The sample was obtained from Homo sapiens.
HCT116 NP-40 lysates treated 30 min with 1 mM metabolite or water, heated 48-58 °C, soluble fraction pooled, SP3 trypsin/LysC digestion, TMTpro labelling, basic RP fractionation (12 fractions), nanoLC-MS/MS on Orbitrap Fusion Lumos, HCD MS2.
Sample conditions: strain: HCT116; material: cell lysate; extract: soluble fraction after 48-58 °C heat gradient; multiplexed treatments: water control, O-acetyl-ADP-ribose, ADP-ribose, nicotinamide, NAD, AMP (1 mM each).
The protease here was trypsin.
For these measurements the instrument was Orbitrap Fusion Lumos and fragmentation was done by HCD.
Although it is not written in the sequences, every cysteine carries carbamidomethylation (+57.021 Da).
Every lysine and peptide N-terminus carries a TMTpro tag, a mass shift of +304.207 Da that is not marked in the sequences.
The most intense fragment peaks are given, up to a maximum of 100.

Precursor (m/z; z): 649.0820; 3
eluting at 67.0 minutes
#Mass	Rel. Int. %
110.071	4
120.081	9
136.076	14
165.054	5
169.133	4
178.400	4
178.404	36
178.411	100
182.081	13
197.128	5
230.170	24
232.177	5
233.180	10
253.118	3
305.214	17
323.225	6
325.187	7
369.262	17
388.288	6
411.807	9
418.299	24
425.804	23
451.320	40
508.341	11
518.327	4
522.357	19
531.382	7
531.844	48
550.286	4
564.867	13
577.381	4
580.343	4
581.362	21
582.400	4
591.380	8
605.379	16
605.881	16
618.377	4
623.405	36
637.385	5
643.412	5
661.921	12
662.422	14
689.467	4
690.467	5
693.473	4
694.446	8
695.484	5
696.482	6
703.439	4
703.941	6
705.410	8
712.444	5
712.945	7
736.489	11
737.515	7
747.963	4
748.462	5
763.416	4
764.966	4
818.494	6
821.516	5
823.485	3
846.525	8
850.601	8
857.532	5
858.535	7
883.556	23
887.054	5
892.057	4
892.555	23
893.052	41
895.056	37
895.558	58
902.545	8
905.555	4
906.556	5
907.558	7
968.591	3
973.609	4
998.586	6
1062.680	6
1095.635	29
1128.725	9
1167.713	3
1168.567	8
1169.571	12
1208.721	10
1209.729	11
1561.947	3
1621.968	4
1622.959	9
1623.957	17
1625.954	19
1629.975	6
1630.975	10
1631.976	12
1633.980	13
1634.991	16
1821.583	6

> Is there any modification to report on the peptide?
No modification to report.

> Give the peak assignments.
451.320	y1 +K
522.357	y2 +A
623.405	y3 +T
736.489	y4 +L
883.556	y5 +F
998.586	y6 +D
1095.635	y7 +P
1208.721	y8 +L
737.515	b1 +K
369.262	b1 2+
850.601	b2 +L
425.804	b2 2+
1062.680	b4 +PD
531.844	b4 2+
605.379	b5 2+ +F
661.921	b6 2+ +L
712.444	b7 2+ +T
747.963	b8 2+ +A
703.439	b7-H2O 2+
643.412	precursor-NH3 3+
120.081	imm. F
305.214	whole tag
605.881	b5 2+ iso1
662.422	b6 2+ iso1
703.941	b7-H2O 2+ iso1
712.945	b7 2+ iso1
748.462	b8 2+ iso1
1209.729	y8 iso1

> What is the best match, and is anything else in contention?
KLPDFLTAK, probability 0.99

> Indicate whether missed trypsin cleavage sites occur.
Missed after K1; count 1.

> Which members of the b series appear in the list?
b1, b2, b4, b5, b6, b7 and b8.

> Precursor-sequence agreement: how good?
Theory gives m/z 649.0816; the error is then +0.6 ppm.